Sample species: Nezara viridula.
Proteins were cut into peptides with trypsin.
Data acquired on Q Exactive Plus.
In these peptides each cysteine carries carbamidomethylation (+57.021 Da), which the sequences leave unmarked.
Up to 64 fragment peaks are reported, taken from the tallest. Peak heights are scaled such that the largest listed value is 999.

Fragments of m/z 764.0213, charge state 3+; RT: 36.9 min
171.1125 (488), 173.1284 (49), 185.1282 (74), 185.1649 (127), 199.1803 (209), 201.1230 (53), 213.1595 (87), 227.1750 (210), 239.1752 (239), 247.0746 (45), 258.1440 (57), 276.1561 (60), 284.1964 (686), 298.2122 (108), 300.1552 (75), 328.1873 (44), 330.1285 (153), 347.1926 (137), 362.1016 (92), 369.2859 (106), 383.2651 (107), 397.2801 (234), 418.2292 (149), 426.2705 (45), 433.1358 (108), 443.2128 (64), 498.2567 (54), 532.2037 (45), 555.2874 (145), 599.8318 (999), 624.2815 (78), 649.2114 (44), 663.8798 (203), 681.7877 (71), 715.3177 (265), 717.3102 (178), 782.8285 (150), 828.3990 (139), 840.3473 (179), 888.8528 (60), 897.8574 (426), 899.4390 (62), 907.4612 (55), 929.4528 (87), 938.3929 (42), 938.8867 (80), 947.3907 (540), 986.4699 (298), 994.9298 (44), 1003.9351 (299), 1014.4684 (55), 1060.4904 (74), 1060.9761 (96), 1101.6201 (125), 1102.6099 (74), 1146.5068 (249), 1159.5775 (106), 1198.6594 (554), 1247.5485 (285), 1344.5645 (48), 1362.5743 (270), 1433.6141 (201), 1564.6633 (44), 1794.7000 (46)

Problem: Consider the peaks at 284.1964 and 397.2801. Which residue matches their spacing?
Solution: The spacing comes out at 113.0837. That corresponds to leucine or isoleucine (L/I), residue mass 113.0841.

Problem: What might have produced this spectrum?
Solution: VAILVDDMADTCGTICHAAEK
Match confidence: 0.99

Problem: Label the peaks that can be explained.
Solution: b2 = 171.1125 | int. AI = 185.1282 | int. LV-CO = 185.1649 | int. IL-CO = 199.1803 | int. LV = 213.1595 | int. IL = 227.1750 | int. DM = 247.0746 | y2-H2O = 258.1440 | y2 = 276.1561 | b3 = 284.1964 | int. AIL = 298.2122 | int. LVD = 328.1873 | int. VDD = 330.1285 | y3 = 347.1926 | int. DDM = 362.1016 | a4 = 369.2859 | b4 = 397.2801 | y4 = 418.2292 | int. DDMA = 433.1358 | int. LVDD = 443.2128 | y5 = 555.2874 | y11^2+ = 624.2815 | y12^2+ = 681.7877 | y6 = 715.3177 | y13^2+ = 717.3102 | y14^2+ = 782.8285 | y7 = 828.3990 | y15^2+ = 840.3473 | y16-H2O^2+ = 888.8528 | y16^2+ = 897.8574 | y8 = 929.4528 | y17-H2O^2+ = 938.3929 | y17-NH3^2+ = 938.8867 | y17^2+ = 947.3907 | y9 = 986.4699 | y18-H2O^2+ = 994.9298 | y18^2+ = 1003.9351 | y10 = 1146.5068 | y11 = 1247.5485 | y12-H2O = 1344.5645 | y12 = 1362.5743 | y13 = 1433.6141 | y14 = 1564.6633 | y16 = 1794.7000